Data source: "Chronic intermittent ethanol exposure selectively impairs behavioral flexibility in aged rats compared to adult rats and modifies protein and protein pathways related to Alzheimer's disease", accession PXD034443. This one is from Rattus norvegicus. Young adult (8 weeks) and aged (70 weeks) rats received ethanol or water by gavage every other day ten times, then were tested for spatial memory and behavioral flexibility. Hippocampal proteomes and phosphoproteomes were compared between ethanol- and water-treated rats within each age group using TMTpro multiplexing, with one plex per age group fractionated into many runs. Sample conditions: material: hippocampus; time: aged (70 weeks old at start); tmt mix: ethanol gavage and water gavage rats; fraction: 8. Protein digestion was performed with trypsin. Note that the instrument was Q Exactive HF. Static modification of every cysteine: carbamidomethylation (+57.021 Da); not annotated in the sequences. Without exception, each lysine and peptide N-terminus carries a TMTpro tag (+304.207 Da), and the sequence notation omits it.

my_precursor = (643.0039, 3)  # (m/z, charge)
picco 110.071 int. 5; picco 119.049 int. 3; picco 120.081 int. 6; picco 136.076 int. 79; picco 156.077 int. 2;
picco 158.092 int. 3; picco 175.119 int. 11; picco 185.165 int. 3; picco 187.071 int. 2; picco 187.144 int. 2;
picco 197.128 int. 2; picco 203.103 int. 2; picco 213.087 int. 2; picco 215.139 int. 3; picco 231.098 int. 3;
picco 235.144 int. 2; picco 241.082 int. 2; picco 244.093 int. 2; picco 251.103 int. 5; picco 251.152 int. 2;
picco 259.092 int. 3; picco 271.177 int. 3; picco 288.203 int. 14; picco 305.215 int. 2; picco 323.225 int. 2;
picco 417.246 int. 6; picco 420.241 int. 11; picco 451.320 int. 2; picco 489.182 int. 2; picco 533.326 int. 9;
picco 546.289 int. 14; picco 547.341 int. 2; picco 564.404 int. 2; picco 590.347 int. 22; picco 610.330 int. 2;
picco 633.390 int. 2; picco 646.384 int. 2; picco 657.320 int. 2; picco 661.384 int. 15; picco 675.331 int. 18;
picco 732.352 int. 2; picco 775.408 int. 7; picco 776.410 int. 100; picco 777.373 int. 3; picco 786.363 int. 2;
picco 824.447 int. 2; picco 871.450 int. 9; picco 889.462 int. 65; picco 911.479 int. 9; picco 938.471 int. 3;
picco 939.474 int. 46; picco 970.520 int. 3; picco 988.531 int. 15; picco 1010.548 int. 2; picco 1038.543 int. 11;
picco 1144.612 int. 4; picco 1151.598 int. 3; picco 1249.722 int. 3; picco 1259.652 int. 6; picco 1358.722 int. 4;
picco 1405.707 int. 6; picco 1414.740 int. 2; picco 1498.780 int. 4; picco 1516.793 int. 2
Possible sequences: {"DLGADYVLTEEELR": "99%"}
Molecular formula: C78[13C]7H136N18[15N]2O30 | Mass error: -0.4 ppm | Bonds covered: 12 of 13 | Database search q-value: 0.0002 | Protein: Enoyl-[acyl-carrier-protein] reductase, mitochondrial (Mecr, Q9Z311) | Residues: 230-243 | Protein's organism: Rattus norvegicus | Precursor neutral mass: 1925.990 Da | Order not fixed by the main ion series: L8-T9
Ion assignments:
| m/z | ion |
|---|---|
| 776.41 | b5 |
| 136.08 | imm. Y |
| 889.46 | y7 |
| 939.47 | b6 |
| 590.35 | b3 |
| 675.33 | y5 |
| 661.38 | b4 |
| 988.53 | y8 |
| 288.20 | y2 |
| 546.29 | y4 |
| 175.12 | y1 |
| 420.24 | b1 |
| 1038.54 | b7 |
| 533.33 | b2 |
| 871.45 | y7-H2O |
| 911.48 | a6 |
| 417.25 | y3 |
| 231.10 | TE internal |
| 271.18 | y2-NH3 |
| 1151.60 | y9 |
| 970.52 | y8-H2O |
| 259.09 | EE internal |
| 158.09 | y1-NH3 |
| 215.14 | LT internal |
| 244.09 | GAD internal |
| 489.18 | TEEE internal |
| 633.39 | a4 |
| 305.22 | cleaved tag |
| 197.13 | LT-H2O internal |
| 657.32 | y5-H2O |
| 1010.55 | a7 |
| 187.07 | AD internal |
| 187.14 | LT-CO internal |
| 203.10 | TE-CO internal |
| 213.09 | TE-H2O internal |
| 241.08 | EE-H2O internal |